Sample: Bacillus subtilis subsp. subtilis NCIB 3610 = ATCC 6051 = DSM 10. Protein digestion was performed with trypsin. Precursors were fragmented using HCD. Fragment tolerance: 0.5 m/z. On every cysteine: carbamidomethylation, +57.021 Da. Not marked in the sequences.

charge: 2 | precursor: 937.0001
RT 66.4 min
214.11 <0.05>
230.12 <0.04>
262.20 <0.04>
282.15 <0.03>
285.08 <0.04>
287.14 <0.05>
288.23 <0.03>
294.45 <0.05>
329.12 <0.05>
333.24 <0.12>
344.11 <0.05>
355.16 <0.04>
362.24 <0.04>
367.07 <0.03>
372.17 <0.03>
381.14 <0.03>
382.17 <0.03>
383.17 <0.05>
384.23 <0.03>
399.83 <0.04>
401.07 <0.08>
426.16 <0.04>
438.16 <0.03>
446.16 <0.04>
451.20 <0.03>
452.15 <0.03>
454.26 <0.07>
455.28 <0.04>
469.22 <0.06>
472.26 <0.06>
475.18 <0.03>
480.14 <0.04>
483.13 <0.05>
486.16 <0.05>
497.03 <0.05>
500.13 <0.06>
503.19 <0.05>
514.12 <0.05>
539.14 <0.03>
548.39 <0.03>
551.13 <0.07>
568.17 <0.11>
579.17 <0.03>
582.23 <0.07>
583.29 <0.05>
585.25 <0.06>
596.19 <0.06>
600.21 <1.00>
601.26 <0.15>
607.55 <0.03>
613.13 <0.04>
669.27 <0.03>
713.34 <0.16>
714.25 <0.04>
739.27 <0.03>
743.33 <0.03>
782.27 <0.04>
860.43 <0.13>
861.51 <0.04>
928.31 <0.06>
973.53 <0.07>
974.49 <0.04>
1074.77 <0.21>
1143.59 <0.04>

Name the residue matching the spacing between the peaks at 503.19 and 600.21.
They sit 97.02 apart, and that matches proline (P) (residue mass 97.05).

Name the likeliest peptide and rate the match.
VNDNGIWTLFIPGIGEK
Chance of being right: 99%

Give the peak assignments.
b(2) = 214.11; b(3) = 329.12; y(3) = 333.24; b(4)-NH3 = 426.16; y(4) = 446.16; a(5) = 472.26; b(5)-NH3 = 483.13; y(5)-NH3 = 486.16; b(5) = 500.13; y(5) = 503.19; y(6)-H2O = 582.23; a(6) = 585.25; b(6)-NH3 = 596.19; y(6) = 600.21; y(6) isotope = 601.26; y(7) = 713.34; y(7) isotope = 714.25; b(7)-NH3 = 782.27; y(8) = 860.43; y(8) isotope = 861.51; y(9) = 973.53; y(9) isotope = 974.49; y(10) = 1074.77; b(10)-NH3 = 1143.59

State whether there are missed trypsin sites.
No site was missed.